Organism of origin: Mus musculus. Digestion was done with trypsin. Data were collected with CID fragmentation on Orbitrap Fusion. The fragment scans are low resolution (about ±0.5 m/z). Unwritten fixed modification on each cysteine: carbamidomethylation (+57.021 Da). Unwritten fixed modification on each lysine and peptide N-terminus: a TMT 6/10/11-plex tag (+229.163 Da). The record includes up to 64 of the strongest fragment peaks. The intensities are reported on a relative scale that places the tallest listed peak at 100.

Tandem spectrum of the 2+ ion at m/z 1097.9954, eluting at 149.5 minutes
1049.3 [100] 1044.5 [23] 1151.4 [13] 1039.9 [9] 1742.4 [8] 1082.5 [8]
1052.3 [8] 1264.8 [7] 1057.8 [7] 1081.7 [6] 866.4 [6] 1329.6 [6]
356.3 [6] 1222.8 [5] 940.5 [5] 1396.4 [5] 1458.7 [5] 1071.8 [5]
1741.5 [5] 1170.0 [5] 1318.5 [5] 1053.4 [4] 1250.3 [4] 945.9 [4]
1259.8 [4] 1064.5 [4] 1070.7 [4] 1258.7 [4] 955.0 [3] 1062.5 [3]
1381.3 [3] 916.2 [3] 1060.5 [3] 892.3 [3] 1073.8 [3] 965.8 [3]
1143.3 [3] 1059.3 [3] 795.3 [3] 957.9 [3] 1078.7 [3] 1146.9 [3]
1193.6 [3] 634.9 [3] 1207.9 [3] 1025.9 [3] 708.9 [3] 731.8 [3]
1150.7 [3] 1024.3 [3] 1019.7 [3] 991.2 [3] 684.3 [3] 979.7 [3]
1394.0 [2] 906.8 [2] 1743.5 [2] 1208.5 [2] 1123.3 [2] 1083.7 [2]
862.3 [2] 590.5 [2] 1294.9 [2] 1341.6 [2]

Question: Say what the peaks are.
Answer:
y9	1044.5
y11 +WV	1329.6
y16++	955.0
b6	866.4
b7 +W	1052.3
b8 +V	1151.4
b2-H3PO4	356.3
b9-H3PO4	1150.7
precursor-H3PO4++	1049.3

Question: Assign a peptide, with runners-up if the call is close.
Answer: GS[+79.9663]PGEEWVPEVEEASQR (confident)

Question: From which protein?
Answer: Formin-2 (Fmn2, Q9JL04), residues 338 to 354.

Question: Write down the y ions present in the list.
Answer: y9, y11 and y16.

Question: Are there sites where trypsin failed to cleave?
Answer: It has none.

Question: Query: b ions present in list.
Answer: b6, b7 and b8.